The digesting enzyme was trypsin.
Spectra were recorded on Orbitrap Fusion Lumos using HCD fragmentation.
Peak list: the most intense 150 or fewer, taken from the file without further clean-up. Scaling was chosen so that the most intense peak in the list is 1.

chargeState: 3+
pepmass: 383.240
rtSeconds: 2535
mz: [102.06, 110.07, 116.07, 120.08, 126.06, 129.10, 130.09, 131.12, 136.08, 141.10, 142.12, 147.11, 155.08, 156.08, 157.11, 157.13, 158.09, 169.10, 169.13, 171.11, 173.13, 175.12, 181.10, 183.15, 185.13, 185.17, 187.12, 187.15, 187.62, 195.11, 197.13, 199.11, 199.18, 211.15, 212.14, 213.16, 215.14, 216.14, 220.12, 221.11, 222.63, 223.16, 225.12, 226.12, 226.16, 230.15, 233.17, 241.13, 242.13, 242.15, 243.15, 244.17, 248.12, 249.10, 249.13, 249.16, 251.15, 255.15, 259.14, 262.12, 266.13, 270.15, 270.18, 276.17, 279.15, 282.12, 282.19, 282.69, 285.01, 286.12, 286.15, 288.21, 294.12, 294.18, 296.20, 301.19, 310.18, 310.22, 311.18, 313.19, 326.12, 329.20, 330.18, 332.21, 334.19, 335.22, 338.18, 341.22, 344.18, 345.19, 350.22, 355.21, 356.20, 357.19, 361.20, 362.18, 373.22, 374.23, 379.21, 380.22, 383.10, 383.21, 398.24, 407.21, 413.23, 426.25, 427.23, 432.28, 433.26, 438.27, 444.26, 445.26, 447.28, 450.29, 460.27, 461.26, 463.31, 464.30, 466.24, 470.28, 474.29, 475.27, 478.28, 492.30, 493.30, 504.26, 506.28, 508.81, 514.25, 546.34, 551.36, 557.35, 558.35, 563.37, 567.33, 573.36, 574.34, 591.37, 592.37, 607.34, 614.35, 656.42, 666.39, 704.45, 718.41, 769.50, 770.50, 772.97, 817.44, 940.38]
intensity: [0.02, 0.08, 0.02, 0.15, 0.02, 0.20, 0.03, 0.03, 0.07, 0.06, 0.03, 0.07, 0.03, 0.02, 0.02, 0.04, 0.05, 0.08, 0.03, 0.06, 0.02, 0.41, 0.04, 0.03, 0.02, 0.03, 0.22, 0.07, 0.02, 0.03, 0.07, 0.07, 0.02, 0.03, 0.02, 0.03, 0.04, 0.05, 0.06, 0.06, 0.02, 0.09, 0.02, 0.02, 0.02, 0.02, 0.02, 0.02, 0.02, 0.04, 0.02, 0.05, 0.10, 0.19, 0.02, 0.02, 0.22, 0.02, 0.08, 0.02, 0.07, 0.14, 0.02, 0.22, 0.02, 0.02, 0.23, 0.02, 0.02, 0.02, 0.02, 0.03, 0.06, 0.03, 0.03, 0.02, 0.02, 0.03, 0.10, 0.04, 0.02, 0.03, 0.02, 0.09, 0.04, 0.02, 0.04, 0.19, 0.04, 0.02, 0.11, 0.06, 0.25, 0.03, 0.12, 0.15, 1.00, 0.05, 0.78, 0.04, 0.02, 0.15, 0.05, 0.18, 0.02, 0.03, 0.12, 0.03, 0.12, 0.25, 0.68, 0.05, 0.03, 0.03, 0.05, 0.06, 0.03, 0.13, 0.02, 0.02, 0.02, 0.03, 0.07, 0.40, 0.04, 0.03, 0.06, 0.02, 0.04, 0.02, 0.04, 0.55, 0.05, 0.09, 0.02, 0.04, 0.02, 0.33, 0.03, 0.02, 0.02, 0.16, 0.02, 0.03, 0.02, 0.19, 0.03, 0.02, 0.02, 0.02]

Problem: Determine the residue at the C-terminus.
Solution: R = arginine.

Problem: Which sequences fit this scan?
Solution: IQHLVIAPTR 99%

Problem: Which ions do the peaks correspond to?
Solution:
110.07,Imm-H
141.10,internal AP-CO
157.11,y1-H2O
157.13,internal IA-CO
158.09,y1-NH3
169.10,internal AP
171.11,internal PT-CO
175.12,y1
181.10,internal PT-H2O
185.13,internal IA
185.17,internal LV-CO
187.12,y3++
187.62,y3++ iso1
199.11,internal PT
213.16,internal LV
222.63,y4++
223.16,internal HL-CO
225.12,b2-NH3
242.15,b2
251.15,internal HL
259.14,y2-NH3
266.13,internal QH
270.15,internal APT
276.17,y2
350.22,internal HLV
355.21,y3-H2O
356.20,y3-NH3
361.20,b3-H2O
362.18,b3-NH3
373.22,y3
374.23,y3 iso1
379.21,b3
426.25,y4-H2O
427.23,y4-NH3
444.26,y4
445.26,y4 iso1
463.31,internal HLVI
464.30,a4
474.29,b4-H2O
475.27,b4-NH3
478.28,internal QHLV
492.30,b4
493.30,b4 iso1
508.81,y9-H2O++
557.35,y5
558.35,y5 iso1
573.36,b5-H2O
574.34,b5-NH3
591.37,b5
592.37,b5 iso1
656.42,y6
704.45,b6
769.50,y7